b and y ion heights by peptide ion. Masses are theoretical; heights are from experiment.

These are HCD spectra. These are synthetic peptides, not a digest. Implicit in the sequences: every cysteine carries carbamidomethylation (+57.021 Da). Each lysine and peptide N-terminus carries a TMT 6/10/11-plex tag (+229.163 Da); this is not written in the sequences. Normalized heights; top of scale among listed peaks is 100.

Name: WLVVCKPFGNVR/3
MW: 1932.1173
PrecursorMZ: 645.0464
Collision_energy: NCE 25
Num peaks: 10
175.119 50 y1
416.250 25 b1
603.834 25 y8++
622.883 100 b6++
628.402 25 b3
689.373 50 y6
702.903 50 y10++
759.445 50 y11++
830.476 25 b10++
880.010 50 b11++

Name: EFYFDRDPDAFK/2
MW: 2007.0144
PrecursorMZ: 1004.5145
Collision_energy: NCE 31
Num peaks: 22
359.213 13 b1
376.276 32 y1
506.281 8 b2
523.344 10 y2
539.298 36 y7++
594.381 88 y3
601.788 4 b7++
669.345 7 b3
707.827 17 b9++
806.461 100 y5
816.413 4 b4
825.412 33 y11++
921.488 12 y6
931.440 38 b5
1077.589 29 y7
1087.541 6 b6
1192.616 5 y8
1202.568 94 b7
1339.684 4 y9
1414.648 57 b9
1485.685 5 b10
1632.753 5 b11

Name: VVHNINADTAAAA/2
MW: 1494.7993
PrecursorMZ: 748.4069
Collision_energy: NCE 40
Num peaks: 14
161.092 6 y2
329.239 23 b1
428.307 44 b2
453.772 100 b6++
489.290 58 b7++
546.804 71 b8++
565.366 56 b3
597.327 13 b9++
632.846 4 b10++
679.409 46 b4
792.493 21 b5
906.536 10 b6
977.573 4 b7
1092.600 6 b8

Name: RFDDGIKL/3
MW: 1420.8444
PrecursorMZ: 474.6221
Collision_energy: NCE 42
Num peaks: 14
132.102 10 y1
193.639 28 b1++
324.687 100 b3++
382.200 73 b4++
410.711 26 b5++
467.253 6 b6++
489.360 78 y2
602.444 8 y3
648.367 17 b3
659.465 29 y4
763.394 22 b4
774.492 12 y5
820.415 20 b5
933.499 11 b6

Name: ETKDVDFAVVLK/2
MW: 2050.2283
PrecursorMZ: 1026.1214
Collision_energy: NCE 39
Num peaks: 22
359.213 30 b1
376.276 100 y1
460.260 12 b2
489.360 52 y2
573.824 70 b6++
588.428 29 y3
647.358 31 b7++
682.877 43 b8++
687.497 9 y4
732.411 10 b9++
758.534 7 y5
817.518 14 b3
847.019 4 y11++
932.545 80 b4
1020.629 5 y7
1031.614 11 b5
1119.698 6 y8
1146.641 97 b6
1293.709 32 b7
1364.746 39 b8
1463.815 21 b9
1562.883 8 b10